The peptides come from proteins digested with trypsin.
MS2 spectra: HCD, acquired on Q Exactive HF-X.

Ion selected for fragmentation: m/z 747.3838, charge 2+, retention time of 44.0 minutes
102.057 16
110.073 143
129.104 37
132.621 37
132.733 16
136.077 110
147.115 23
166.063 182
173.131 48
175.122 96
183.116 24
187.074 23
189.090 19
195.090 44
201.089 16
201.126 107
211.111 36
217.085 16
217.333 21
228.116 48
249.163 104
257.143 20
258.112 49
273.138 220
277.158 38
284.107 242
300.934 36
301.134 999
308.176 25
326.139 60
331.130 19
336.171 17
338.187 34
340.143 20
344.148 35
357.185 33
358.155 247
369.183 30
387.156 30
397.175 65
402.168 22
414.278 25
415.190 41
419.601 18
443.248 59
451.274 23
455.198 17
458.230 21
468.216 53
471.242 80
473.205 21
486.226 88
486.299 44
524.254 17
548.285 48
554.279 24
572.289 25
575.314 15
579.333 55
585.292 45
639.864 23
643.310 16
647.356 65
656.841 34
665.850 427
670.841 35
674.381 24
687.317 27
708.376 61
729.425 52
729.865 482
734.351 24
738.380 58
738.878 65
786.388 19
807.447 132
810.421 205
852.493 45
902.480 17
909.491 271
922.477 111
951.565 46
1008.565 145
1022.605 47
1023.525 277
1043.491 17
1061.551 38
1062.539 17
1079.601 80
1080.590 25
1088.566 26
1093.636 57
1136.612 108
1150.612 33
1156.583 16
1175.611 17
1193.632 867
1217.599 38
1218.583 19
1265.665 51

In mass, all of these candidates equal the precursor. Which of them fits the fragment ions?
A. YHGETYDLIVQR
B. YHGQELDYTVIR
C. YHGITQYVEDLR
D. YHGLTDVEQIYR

D, sequence YHGLTDVEQIYR. Number of matched b and y ions: 6 for A, 6 for B, 10 for C and 19 for D.

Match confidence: 99%
Peak labels: 102.057 is immonium E; 110.073 is immonium H; 136.077 is immonium Y; 175.122 is y1; 189.090 is TD-CO internal; 195.090 is HG internal; 217.085 is TD internal; 249.163 is IY-CO internal; 258.112 is EQ internal; 273.138 is a2; 277.158 is IY internal; 301.134 is b2; 308.176 is HGL internal; 326.139 is DVE-H2O internal; 338.187 is y2; 340.143 is b3-H2O; 344.148 is DVE internal; 358.155 is b3; 443.248 is a4; 451.274 is y3; 471.242 is b4; 554.279 is b5-H2O; 572.289 is b5; 579.333 is y4; 656.841 is y11-H2O++; 665.850 is y11++; 687.317 is b6; 708.376 is y5; 738.380 is precursor-H2O++; 738.878 is precursor-H2O++ isotope; 786.388 is b7; 807.447 is y6; 922.477 is y7; 1023.525 is y8; 1043.491 is b9; 1136.612 is y9; 1156.583 is b10; 1175.611 is y10-H2O; 1193.632 is y10